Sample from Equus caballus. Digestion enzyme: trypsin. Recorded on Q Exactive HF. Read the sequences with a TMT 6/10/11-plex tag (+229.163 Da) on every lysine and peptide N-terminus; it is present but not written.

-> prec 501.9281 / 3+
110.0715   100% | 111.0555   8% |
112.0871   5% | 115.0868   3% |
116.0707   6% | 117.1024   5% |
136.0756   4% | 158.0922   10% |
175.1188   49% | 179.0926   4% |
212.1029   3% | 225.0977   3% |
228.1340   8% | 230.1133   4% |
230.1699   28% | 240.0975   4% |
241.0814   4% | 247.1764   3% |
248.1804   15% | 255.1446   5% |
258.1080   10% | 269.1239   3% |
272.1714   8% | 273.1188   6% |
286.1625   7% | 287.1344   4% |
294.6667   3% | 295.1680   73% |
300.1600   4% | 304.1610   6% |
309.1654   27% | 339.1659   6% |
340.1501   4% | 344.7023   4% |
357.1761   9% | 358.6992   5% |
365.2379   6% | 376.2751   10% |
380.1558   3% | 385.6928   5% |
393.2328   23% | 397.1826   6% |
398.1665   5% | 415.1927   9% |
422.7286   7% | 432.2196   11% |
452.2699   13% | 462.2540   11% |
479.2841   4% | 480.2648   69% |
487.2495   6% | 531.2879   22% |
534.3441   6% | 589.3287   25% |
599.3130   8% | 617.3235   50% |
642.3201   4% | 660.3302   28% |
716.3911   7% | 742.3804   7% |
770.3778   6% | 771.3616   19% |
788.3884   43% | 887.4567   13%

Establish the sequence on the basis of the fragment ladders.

Neutral mass 1502.762 Da (precursor m/z 501.9281, 3+).

y ions, from the C-terminus, starting at water plus a proton (19.018):
y1 175.1188: +156.1010 = R
y2 304.1610: +129.0422 = E
y3 432.2196: +128.0586 = Q
y4 531.2879: +99.0683 = V
y5 660.3302: +129.0423 = E
y6 788.3884: +128.0582 = Q
y7 887.4567: +99.0683 = V
Delta mass, final y ion to intact peptide (MH+): 616.31 = residues left unassigned

Stepping through the b ions from the N-terminus, beginning from a proton (1.007):
b1 393.2328: +392.2255 = Y with the terminal +229.16
b2 480.2648: +87.0320 = S
b3 617.3235: +137.0587 = H
b4 716.3911: +99.0676 = V

Record: peptide YSHVQEVQER, matched; mass 1502.768 Da, calculated.

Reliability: very high
Explained peaks: imm H 110.0715, b2 480.2648, b3 617.3235, y1 175.1188, y6 788.3884, whole tag 230.1699, y5 660.3302, b3++ 309.1654, a3 589.3287, b1 393.2328, y4 531.2879, y6-NH3 771.3616, a2 452.2699, y7 887.4567, b2-H2O 462.2540, y3 432.2196, y1-NH3 158.0922, internal QE 258.1080, internal VQE 357.1761, y3-NH3 415.1927, internal VQ 228.1340, b3-H2O 599.3130, b5++ 422.7286, b4 716.3911, b6++ 487.2495, y6-H2O 770.3778, a1 365.2379, internal VQE-H2O 339.1659, y2 304.1610, y6-H2O++ 385.6928, imm R-NH3 112.0871, b4++ 358.6992, y5-H2O 642.3201, y2-NH3 287.1344, internal QE-CO 230.1133, internal QE-H2O 240.0975, b3-H2O++ 300.1600, imm Y 136.0756, internal SH 225.0977